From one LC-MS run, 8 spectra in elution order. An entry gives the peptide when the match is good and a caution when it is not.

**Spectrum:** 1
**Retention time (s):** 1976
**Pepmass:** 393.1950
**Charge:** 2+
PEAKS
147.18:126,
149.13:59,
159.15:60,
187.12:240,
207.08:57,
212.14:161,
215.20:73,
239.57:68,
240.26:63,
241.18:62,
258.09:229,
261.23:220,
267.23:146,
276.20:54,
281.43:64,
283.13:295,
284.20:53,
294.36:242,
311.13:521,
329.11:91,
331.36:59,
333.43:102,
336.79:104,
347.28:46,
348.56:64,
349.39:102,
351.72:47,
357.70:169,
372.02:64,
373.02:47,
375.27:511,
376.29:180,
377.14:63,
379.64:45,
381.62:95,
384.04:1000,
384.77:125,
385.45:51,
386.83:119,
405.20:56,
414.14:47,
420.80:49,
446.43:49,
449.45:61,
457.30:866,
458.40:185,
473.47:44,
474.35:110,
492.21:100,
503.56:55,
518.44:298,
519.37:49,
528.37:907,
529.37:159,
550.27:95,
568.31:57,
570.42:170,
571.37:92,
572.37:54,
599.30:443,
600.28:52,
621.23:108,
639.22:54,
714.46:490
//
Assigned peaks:
147.18: y1 +K
294.36: y2 +F
457.30: y3 +Y
528.37: y4 +A
599.30: y5 +A
714.46: y6 +N[Deamidated]
357.70: y6++
187.12: b2 +AN[Deamidated]
258.09: b3 +A
329.11: b4 +A
492.21: b5 +Y
276.20: y2-H2O
240.26: b3-H2O
311.13: b4-H2O
474.35: b5-H2O
621.23: b6-H2O
159.15: a2
384.04: parent-H2O++
458.40: y3 isotope
529.37: y4 isotope
600.28: y5 isotope
Top candidate: AN[Deamidated]AAYFK, very high, 99%

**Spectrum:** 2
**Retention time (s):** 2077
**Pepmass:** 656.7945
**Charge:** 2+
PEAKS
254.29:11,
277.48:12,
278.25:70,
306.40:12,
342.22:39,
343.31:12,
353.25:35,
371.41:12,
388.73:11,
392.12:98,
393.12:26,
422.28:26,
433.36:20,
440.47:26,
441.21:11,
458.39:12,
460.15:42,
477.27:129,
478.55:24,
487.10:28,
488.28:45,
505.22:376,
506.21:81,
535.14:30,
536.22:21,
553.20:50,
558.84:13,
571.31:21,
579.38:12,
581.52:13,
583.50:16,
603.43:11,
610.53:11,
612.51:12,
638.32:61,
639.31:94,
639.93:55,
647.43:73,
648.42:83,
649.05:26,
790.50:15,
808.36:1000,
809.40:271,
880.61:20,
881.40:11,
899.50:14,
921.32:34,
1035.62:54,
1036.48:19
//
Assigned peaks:
433.36: y4
808.36: y7 +PYD
921.32: y8 +I
1035.62: y9 +N
278.25: b2 +YN
392.12: b3 +N
505.22: b4 +I
880.61: b7 +PYD
487.10: b4-H2O
488.28: b4-NH3
477.27: a4
393.12: b3 isotope
506.21: b4 isotope
809.40: y7 isotope
1036.48: y9 isotope
Top candidate: YNNIPYDNN[Deamidated]GK, low, 55%; or YNNIPYDN[Deamidated]NGK, very low, 20%
These differ only in where the modification sits.

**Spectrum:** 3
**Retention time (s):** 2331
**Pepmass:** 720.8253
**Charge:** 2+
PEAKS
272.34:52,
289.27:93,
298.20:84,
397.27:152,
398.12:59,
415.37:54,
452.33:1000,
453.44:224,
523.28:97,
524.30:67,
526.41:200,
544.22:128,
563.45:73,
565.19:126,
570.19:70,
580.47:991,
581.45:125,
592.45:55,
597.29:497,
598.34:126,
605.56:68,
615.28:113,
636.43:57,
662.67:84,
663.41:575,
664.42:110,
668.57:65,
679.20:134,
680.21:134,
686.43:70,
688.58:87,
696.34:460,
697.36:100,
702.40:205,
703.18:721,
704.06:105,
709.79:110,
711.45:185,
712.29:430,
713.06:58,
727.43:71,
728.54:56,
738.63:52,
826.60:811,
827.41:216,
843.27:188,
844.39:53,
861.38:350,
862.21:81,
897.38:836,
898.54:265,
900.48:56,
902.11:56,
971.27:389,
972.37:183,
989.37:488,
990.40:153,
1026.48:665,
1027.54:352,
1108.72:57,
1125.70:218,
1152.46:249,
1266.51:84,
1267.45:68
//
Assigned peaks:
289.27: y2 +NR
452.33: y3 +Y
523.28: y4 +A
580.47: y5 +G
727.43: y6 +M[Oxidation]
826.60: y7 +V
897.38: y8 +A
1026.48: y9 +E
1125.70: y10 +V
415.37: b4
544.22: b5 +E
615.28: b6 +A
861.38: b8 +VM[Oxidation]
989.37: b10 +GA
1152.46: b11 +Y
1266.51: b12 +N
272.34: y2-NH3
1108.72: y10-NH3
298.20: b3-H2O
397.27: b4-H2O
526.41: b5-H2O
597.29: b6-H2O
696.34: b7-H2O
843.27: b8-H2O
900.48: b9-H2O
686.43: a7
712.29: parent-H2O++
453.44: y3 isotope
581.45: y5 isotope
598.34: b6-H2O isotope
697.36: b7-H2O isotope
827.41: y7 isotope
844.39: b8-H2O isotope
862.21: b8 isotope
898.54: y8 isotope
990.40: b10 isotope
1027.54: y9 isotope
1267.45: b12 isotope
Top candidate: EADVEAVM[Oxidation]GAYNR, moderate, 75%; or EGEVEAVM[Oxidation]GAYNR, very low, 15%
The evidence is split between these peptides.

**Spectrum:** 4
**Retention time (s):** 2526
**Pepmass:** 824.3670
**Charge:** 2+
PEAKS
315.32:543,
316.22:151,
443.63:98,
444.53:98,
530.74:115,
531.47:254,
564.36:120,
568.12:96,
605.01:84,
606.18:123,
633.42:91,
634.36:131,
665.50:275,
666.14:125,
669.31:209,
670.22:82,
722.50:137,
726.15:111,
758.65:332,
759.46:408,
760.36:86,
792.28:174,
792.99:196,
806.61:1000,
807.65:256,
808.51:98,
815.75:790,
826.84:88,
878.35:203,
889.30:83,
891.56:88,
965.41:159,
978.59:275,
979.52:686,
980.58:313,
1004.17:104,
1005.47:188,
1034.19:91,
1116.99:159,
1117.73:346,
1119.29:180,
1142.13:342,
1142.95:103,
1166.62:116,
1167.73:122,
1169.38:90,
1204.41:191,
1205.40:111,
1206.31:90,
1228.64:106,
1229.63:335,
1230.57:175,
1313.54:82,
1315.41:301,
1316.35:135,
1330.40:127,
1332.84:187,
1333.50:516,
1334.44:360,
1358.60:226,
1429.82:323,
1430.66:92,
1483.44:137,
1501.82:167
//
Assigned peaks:
315.32: y3 +PAK
444.53: y4 +Q[Deamidated]
531.47: y5 +S
759.46: y7 +DI
979.52: y9 +GY
1229.63: y11 +SY
1358.60: y12 +E
1429.82: y13 +A
669.31: b6
726.15: b7 +G
889.30: b8 +Y
1117.73: b10 +DI
1204.41: b11 +S
1333.50: b12 +Q[Deamidated]
1501.82: b14 +PA
815.75: parent-H2O++
670.22: b6 isotope
760.36: y7 isotope
980.58: y9 isotope
1205.40: b11 isotope
1230.57: y11 isotope
1334.44: b12 isotope
Top candidate: AM[Oxidation]AESYGYDISQ[Deamidated]PAK, high, 95%

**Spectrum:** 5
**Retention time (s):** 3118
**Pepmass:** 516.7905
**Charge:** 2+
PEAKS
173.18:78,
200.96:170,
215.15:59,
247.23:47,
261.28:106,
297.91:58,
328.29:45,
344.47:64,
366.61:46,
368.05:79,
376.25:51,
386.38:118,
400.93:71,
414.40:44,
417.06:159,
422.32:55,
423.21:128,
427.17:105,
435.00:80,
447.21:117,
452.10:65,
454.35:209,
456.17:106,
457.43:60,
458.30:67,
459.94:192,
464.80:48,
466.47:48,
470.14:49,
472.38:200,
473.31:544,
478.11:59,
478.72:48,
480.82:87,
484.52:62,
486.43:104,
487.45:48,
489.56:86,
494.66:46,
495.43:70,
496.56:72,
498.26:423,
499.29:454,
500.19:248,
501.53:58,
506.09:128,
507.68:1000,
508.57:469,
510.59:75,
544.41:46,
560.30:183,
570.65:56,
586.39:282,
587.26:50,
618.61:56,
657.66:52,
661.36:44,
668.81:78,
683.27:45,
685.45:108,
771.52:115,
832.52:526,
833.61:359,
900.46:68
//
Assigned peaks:
376.25: y3 +NN[Deamidated]K
473.31: y4 +P
586.39: y5 +L
685.45: y6 +V
832.52: y7 +F
417.06: y7++
447.21: b4
560.30: b5 +L
771.52: b7 +PN
456.17: y4-NH3
173.18: a2
507.68: parent-H2O++
587.26: y5 isotope
833.61: y7 isotope
Top candidate: TVFVLPNN[Deamidated]K, low, 60%; or TVFVLPN[Deamidated]NK, low, 40%
These differ only in where the modification sits.

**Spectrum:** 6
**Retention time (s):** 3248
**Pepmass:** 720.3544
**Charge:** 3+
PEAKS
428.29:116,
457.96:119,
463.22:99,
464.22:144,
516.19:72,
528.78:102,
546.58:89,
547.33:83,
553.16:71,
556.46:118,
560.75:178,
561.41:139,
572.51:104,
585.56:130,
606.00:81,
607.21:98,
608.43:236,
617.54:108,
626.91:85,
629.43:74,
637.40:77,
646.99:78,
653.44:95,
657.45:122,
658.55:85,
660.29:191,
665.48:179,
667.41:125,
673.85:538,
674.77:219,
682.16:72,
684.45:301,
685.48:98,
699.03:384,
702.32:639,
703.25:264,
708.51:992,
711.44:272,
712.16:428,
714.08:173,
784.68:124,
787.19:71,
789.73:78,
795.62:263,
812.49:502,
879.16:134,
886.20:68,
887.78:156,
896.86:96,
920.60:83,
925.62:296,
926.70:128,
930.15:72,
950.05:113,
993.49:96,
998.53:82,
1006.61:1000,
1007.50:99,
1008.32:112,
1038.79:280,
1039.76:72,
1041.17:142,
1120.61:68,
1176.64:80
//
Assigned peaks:
684.45: y6
812.49: y7 +Q
925.62: y8 +L
1038.79: y9 +L
879.16: y16++
1120.61: b11
617.54: b12++ +L
673.85: b13++ +L
795.62: b15++ +QD
896.86: b17++ +DS
1006.61: b19++ +GY
547.33: b5-H2O
887.78: b17-H2O++
667.41: y6-NH3 or y12-H2O++
685.48: y6 isotope
926.70: y8 isotope
1039.76: y9 isotope
Top candidate: QGDTYKGGELALLQDDSGYK as its M+1 isotope, moderate, 75%

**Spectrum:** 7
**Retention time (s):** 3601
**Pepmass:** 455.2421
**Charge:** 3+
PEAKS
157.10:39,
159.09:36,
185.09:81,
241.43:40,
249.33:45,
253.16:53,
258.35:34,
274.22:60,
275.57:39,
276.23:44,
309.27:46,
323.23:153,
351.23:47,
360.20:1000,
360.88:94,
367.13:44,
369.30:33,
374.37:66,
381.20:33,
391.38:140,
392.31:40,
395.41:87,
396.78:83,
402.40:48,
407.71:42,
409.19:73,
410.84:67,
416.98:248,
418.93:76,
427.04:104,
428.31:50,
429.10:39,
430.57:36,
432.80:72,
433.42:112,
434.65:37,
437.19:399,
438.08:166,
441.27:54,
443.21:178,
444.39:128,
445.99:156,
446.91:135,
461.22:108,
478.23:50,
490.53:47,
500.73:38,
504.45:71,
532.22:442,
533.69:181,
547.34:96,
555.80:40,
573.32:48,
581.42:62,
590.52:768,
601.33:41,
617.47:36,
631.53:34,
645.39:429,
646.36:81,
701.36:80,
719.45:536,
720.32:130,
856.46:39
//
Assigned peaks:
276.23: y2 +EK
391.38: y3 +D
547.34: y5 +GV
719.45: y7 +N[Deamidated]G
360.20: y7++
416.98: y8++ +I
533.69: y10++ +YA
590.52: y11++ +L
185.09: b2 +AL
461.22: b4 +LY
532.22: b5 +A
645.39: b6 +I
323.23: b6++
157.10: a2
443.21: b4-H2O or y9-H2O++
392.31: y3 isotope
646.36: b6 isotope
720.32: y7 isotope
Top candidate: ALLYAIN[Deamidated]GGVDEK, very high, 98%

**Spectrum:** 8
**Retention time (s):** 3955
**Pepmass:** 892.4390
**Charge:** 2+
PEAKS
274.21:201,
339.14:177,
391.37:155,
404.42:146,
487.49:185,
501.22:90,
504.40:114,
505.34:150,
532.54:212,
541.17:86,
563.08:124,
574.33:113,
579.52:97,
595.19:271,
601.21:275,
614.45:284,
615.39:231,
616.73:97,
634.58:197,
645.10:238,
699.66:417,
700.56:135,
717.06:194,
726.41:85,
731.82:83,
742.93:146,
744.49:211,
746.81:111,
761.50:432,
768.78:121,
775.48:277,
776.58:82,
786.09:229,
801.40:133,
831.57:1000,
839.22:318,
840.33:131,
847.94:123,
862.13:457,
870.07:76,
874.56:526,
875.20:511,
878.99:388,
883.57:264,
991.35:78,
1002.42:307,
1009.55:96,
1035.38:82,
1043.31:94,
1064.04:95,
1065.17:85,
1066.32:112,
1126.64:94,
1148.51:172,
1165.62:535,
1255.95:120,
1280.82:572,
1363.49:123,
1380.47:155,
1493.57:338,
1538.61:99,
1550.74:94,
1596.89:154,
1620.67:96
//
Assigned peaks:
404.42: y4
532.54: y5 +Q
775.48: y7 +NE
1002.42: y9 +NI
1165.62: y10 +Y
1280.82: y11 +D
391.37: b4
504.40: b5 +I
1009.55: b9
1493.57: b13
1550.74: b14 +G
601.21: b6-H2O
991.35: b9-H2O
1620.67: b15-NH3
274.21: b3-H2O or y3-NH3
883.57: parent-H2O++
776.58: y7 isotope
Top candidate: GFSVIDYNINEQLGSK, high, 90%

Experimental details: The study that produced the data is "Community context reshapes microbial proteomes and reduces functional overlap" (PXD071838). Digestion protease: trypsin. Fragmentation: CID. Fragment tolerance: 0.5 m/z.